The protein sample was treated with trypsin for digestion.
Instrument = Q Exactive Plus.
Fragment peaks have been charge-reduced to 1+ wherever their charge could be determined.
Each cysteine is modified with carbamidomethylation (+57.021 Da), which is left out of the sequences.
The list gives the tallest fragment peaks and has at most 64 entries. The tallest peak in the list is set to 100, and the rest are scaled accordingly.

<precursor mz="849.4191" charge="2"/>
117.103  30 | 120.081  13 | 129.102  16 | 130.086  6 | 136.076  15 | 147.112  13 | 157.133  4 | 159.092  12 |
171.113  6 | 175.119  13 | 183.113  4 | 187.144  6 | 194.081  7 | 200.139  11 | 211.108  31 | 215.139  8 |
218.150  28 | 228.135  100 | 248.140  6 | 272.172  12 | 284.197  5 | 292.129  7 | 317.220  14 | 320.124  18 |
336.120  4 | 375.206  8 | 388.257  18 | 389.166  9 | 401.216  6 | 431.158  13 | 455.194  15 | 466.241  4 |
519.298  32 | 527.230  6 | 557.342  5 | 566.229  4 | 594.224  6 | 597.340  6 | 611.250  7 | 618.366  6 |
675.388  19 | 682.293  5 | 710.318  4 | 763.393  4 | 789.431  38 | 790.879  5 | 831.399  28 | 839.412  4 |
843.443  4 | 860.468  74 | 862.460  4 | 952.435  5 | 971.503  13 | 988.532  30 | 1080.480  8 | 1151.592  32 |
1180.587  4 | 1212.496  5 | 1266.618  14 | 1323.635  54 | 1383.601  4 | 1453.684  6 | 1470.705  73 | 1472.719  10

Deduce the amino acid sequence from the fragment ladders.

Given a precursor m/z of 849.4191 and a charge of 2+, the neutral mass equals 1696.824 Da.

The y ions, taken from the C-terminus, build up from water plus a proton (19.018):
y1 147.112: +128.094 = K
y2 218.150: +71.038 = A
y3 317.220: +99.070 = V
y4 388.257: +71.037 = A
y5 519.298: +131.041 = M
y6 618.366: +99.068 = V
y7 675.388: +57.022 = G
y8 789.431: +114.043 = N
y9 860.468: +71.037 = A
y10 988.532: +128.064 = Q
y11 1151.592: +163.060 = Y
y12 1266.618: +115.026 = D
y13 1323.635: +57.017 = G
y14 1470.705: +147.070 = F
Spacing between the final y ion and MH+: 227.13 = a gap that could be A + R, or L/I + N, or Q + V

Reading from the N-terminal end, the b series starts at a proton (1.007):
b2 228.135: +227.128 = a gap that could be A + R, or L/I + N, or Q + V
b3 375.206: +147.071 = F
b 710.318: +335.112 = a gap, left open
b 1080.480: +370.162 = a gap, left open

From these steps alone: (227.128 Da)FGDYQANGVMAVAK.

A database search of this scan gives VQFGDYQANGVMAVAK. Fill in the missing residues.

The gap of 227.128 is VQ, calculated 227.127.
Its calculated mass is 1696.824 Da, and the precursor gives 1696.824.

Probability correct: 99%
Interpreted peaks: 120.081 F immonium, 129.102 y(1)-H2O+, 130.086 y(1)-NH3+, 136.076 Y immonium, 147.112 y(1)+, 171.113 internal-AV, 200.139 a(2)+, 211.108 b(2)-NH3+, 218.150 y(2)+, 228.135 b(2)+, 292.129 internal-YQ, 317.220 y(3)+, 320.124 internal-FGD, 336.120 internal-GDY, 375.206 b(3)+, 388.257 y(4)+, 519.298 y(5)+, 618.366 y(6)+, 675.388 y(7)+, 710.318 b(6)+, 789.431 y(8)+, 790.879 y(15)-H2O++, 843.443 y(9)-NH3+, 860.468 y(9)+, 971.503 y(10)-NH3+, 988.532 y(10)+, 1080.480 b(10)+, 1151.592 y(11)+, 1266.618 y(12)+, 1323.635 y(13)+, 1453.684 y(14)-NH3+, 1470.705 y(14)+